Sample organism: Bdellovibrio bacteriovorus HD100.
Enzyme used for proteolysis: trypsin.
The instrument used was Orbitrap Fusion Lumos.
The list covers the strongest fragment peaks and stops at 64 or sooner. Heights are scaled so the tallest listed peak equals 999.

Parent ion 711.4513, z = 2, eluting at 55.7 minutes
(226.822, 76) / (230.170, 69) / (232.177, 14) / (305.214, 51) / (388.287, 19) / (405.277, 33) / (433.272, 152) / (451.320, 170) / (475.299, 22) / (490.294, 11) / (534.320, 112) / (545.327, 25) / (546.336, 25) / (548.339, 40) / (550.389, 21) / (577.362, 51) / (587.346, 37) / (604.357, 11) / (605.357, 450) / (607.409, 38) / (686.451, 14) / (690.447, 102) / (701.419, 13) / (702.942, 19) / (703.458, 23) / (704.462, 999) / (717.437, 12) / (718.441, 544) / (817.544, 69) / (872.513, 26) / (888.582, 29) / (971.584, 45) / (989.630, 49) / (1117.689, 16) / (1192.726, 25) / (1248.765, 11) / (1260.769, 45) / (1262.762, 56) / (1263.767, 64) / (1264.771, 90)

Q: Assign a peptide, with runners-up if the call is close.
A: {"(+304.21)-QTAIPGVK(+304.21)": "firm, 99%"}

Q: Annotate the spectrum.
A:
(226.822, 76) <unassigned> / (230.170, 69) <unassigned> / (232.177, 14) <unassigned> / (305.214, 51) <intact tag> / (388.287, 19) <unassigned> / (405.277, 33) <a1+> / (433.272, 152) <b1+> / (451.320, 170) <y1+> / (475.299, 22) <unassigned> / (490.294, 11) <unassigned> / (534.320, 112) <b2+> / (545.327, 25) <unassigned> / (546.336, 25) <unassigned> / (548.339, 40) <unassigned> / (550.389, 21) <y2+> / (577.362, 51) <a3+> / (587.346, 37) <b3-H2O+> / (604.357, 11) <unassigned> / (605.357, 450) <b3+> / (607.409, 38) <y3+> / (686.451, 14) <y4-H2O+> / (690.447, 102) <a4+> / (701.419, 13) <b4-NH3+> / (702.942, 19) <precursor-NH3++> / (703.458, 23) <unassigned> / (704.462, 999) <y4+> / (717.437, 12) <unassigned> / (718.441, 544) <b4+> / (817.544, 69) <y5+> / (872.513, 26) <b6+> / (888.582, 29) <y6+> / (971.584, 45) <b7+> / (989.630, 49) <y7+> / (1117.689, 16) <unassigned> / (1192.726, 25) <unassigned> / (1248.765, 11) <unassigned> / (1260.769, 45) <unassigned> / (1262.762, 56) <unassigned> / (1263.767, 64) <unassigned> / (1264.771, 90) <unassigned>

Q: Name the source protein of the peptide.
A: Iron-sulfur cluster carrier protein (mrp, Q6MNU8), residues 10 to 17.

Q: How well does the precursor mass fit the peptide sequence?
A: A theoretical m/z of 711.4522 puts the error at -1.3 ppm.